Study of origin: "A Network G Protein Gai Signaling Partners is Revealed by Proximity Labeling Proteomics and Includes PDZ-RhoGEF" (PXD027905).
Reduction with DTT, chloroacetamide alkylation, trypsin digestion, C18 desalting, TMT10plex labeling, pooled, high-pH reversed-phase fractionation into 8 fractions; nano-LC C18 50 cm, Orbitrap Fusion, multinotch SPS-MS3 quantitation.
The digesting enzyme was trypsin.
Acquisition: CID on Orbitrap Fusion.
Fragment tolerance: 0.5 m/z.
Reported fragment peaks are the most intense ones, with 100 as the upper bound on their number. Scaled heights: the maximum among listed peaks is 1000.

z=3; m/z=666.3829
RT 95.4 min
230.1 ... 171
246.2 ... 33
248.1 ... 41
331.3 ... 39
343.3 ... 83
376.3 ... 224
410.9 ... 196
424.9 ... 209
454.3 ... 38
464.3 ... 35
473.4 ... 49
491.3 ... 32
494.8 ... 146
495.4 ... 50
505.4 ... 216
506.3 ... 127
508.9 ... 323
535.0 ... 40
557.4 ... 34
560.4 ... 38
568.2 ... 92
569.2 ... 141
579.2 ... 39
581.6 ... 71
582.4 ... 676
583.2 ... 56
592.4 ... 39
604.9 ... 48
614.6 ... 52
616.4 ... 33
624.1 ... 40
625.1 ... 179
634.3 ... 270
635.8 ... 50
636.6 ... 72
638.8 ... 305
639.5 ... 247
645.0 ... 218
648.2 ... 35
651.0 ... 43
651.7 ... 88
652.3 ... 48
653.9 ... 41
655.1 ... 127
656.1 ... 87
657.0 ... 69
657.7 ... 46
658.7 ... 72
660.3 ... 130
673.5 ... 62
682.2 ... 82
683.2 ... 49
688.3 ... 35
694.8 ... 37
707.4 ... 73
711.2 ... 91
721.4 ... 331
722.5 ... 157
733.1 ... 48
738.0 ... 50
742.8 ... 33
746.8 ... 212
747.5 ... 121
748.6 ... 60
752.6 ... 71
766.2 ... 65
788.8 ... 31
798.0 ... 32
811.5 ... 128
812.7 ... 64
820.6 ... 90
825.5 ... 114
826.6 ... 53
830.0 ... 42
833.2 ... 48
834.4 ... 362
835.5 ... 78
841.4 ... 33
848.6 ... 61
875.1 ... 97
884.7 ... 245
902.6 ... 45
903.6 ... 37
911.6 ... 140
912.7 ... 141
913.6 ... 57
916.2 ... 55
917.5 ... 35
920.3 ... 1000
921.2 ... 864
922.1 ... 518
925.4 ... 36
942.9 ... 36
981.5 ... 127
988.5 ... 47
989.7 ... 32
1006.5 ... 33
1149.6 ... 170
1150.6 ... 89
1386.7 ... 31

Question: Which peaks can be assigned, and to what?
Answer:
376.3: y1 +K(+229.16)
505.4: y2 +E
634.3: y3 +E
721.4: y4 +S
981.5: y6 +FL
1149.6: y8 +PA
331.3: b1 +(+229.16)-T
848.6: b3 +C(+57.02)K(+229.16)
424.9: b3++
508.9: b5++ +PA
582.4: b6++ +F
638.8: b7++ +L
682.2: b8++ +S
746.8: b9++ +E
811.5: b10++ +E
616.4: y3-H2O
820.6: a3
834.4: y5 or y10++
722.5: y4 iso1
1150.6: y8 iso1

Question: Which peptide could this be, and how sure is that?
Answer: (+229.16)-TC(+57.02)K(+229.16)PAFLSEEK(+229.16)
Conf.: 99%
Could also be: n/a

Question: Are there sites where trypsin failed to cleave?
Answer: No, none.